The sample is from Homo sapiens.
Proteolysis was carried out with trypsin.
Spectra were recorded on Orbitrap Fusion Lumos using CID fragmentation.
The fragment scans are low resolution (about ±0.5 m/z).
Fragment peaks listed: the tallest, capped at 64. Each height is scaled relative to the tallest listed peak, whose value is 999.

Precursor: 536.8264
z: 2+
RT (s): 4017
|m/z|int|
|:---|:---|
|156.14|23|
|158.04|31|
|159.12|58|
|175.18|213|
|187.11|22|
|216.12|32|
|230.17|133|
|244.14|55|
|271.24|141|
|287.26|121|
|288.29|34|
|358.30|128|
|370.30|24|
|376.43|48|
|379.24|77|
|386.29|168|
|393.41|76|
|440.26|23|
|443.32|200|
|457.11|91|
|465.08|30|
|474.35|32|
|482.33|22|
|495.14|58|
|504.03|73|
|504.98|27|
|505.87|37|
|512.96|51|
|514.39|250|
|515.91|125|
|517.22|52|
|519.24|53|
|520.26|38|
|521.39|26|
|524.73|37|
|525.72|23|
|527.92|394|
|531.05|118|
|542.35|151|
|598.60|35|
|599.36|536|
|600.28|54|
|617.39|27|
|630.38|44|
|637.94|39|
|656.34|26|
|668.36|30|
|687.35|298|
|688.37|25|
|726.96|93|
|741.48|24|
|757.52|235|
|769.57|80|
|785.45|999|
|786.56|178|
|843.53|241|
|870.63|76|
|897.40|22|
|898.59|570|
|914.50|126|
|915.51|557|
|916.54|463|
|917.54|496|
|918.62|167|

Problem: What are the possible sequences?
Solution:
- [+229.1629]-GVGVGWIR (99%)

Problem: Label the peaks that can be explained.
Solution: {"y(1)": 175.18, "y(3)": 474.35, "y(5)": 630.38, "y(6)": 687.35, "b(1)": 287.26, "b(2)": 386.29, "b(3)": 443.32, "b(4)": 542.35, "b(5)": 599.36, "b(6)": 785.45, "b(7)": 898.59, "y(1)-NH3": 158.04, "y(2)-NH3": 271.24, "a(2)": 358.30, "a(6)": 757.52, "a(4) or y(4)-NH3": 514.39, "precursor-H2O^2": 527.92, "W immonium": 159.12, "b(5) 13C": 600.28, "y(6) 13C": 688.37}